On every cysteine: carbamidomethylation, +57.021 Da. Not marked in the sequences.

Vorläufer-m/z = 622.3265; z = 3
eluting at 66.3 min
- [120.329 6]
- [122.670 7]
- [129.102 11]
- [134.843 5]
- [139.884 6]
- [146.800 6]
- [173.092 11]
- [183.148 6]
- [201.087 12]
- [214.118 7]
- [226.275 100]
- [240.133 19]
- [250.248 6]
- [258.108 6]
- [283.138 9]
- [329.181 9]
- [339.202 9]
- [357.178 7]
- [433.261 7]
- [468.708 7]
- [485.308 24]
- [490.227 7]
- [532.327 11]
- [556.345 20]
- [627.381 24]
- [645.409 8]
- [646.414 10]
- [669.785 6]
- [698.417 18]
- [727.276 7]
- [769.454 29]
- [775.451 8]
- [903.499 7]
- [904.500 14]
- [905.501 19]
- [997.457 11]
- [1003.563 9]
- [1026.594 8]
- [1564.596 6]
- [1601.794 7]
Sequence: AEGVEPGQASAVAAAAPLGAK (fairly confident)
PTMs: none; Chemical formula: C80H133N23O28; Theoretical neutral mass: 1863.9690 Da; Precursor error: -6.1 ppm; Share of listed intensity explained: 46%; Cleavages seen: 10 of 20; Protein's organism: Chlamydomonas reinhardtii
Matched peaks:
769.454 → y9
485.308 → y5
627.381 → y7
556.345 → y6
240.133 → int AAP
698.417 → y8
201.087 → b2
997.457 → b11
129.102 → y1-H2O
173.092 → a2
339.202 → int APLG
283.138 → int PGQ
329.181 → a4
1026.594 → y12
357.178 → b4
214.118 → int AAA
258.108 → b3

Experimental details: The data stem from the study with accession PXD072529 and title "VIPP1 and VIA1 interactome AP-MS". The study's record names Synechocystis sp. PCC 6803 and Chlamydomonas reinhardtii. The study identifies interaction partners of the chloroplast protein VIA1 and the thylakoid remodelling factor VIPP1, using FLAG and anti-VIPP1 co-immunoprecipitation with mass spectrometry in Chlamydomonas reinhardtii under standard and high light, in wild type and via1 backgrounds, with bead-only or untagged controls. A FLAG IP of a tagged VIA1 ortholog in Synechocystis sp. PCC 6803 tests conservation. Sample details: extract: co-immunoprecipitation eluate, in-gel trypsin digest. The protease used was trypsin. MS2 fragmentation method: HCD.